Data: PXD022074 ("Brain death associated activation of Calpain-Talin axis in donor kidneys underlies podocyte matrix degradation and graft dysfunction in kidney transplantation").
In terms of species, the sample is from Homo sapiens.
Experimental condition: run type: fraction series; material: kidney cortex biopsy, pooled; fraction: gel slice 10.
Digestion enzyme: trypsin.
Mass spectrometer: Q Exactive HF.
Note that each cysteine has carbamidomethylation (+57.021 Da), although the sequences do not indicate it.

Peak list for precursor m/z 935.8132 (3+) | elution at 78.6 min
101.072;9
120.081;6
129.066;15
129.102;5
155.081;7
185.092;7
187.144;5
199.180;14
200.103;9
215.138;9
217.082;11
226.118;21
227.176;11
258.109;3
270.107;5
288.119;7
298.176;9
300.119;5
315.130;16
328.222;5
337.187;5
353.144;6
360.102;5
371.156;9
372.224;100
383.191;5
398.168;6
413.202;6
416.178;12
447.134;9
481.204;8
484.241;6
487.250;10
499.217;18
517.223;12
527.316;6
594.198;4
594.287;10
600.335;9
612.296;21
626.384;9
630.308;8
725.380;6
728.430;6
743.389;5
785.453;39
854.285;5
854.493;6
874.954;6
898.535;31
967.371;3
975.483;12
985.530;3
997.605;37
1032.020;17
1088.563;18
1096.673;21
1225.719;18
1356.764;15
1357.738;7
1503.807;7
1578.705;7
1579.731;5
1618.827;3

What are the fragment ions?
372.224 is y(3) +PQK | 487.250 is y(4) +D | 600.335 is y(5) +L | 728.430 is y(6) +K | 785.453 is y(7) +G | 898.535 is y(8) +L | 997.605 is y(9) +V | 1096.673 is y(10) +V | 1225.719 is y(11) +E | 1356.764 is y(12) +M | 975.483 is y(17)^2 | 1032.020 is y(18)^2 +L | 1088.563 is y(19)^2 +I | 129.066 is b(2) +GA | 200.103 is b(3) +A | 315.130 is b(4) +D | 416.178 is b(5) +T | 517.223 is b(6) +T | 630.308 is b(7) +I | 743.389 is b(8) +I | 129.102 is y(1)-H2O | 398.168 is b(5)-H2O | 499.217 is b(6)-H2O | 612.296 is b(7)-H2O | 725.380 is b(8)-H2O | 101.072 is a(2) | 187.144 is int. TI-CO | 199.180 is int. II-CO | 215.138 is int. TI | 217.082 is int. DT | 226.118 is int. PQ | 227.176 is int. II | 258.109 is int. AAD | 270.107 is int. ADT-H2O | 288.119 is int. ADT | 328.222 is int. TII | 360.102 is int. DED | 447.134 is int. SDED | 120.081 is immonium F

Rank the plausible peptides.
GAADTTIILSDEDFMEVVLGKLDPQK
Chance of being right: 99%

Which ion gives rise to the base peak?
m/z 372.224, ion y(3), the last 3 residues (PQK), charge 1+.

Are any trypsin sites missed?
1; cleavage was missed after K21.

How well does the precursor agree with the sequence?
Calculation gives m/z 935.8124, hence an error of +0.9 ppm.